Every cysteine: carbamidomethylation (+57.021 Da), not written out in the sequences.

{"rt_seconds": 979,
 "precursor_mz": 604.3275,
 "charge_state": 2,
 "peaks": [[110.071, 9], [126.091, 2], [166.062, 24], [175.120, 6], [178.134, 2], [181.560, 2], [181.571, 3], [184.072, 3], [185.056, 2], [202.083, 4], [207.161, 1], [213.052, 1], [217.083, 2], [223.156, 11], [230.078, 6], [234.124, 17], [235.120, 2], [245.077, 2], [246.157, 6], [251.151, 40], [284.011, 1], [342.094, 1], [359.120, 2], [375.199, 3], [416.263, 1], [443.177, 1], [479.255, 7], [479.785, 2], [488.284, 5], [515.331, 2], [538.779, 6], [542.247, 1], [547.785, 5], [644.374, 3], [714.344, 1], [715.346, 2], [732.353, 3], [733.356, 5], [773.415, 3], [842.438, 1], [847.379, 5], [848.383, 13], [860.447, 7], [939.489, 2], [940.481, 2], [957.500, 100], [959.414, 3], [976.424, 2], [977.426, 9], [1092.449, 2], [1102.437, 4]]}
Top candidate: IHPSEEVAK[Acetyl]R, probability 99%
Modified residues: acetylation on K9 | Chemical formula: C52H86N16O17 | Bonds covered: 8 of 9 | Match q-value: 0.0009 | Source protein: Sphingolipid C4-hydroxylase SUR2 (SUR2, P38992) | Location: 81-90 | Residues whose order the peaks leave open: A8-K9
Interpreted peaks: imm H 110.07, imm K(ac)-NH3 126.09, y1 175.12, int(SE) 217.08, a2 223.16, int(HP) 235.12, b2 251.15, y3 416.26, int(PSEE) 443.18, y8++ 479.26, y4 515.33, y9-H2O++ 538.78, int(PSEEV) 542.25, y9++ 547.79, y5 644.37, y6 773.42, y7-H2O 842.44, y7 860.45, y8-H2O 939.49, y8-NH3 940.48, y8 957.50
Probable co-eluting peptide: NDEDEDLEAR/2 at m/z 603.25, with b2 230.08, y2 246.16, b3 359.12, y3 375.20, y4 488.28, y6 732.35, y7 847.38, y8 976.42

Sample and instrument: The sample was obtained from Saccharomyces cerevisiae. Recorded for this sample: material: cells; medium: medium lacking leucine and uracil. Proteins were proteolysed with trypsin. Instrument and fragmentation method: Orbitrap Eclipse, HCD.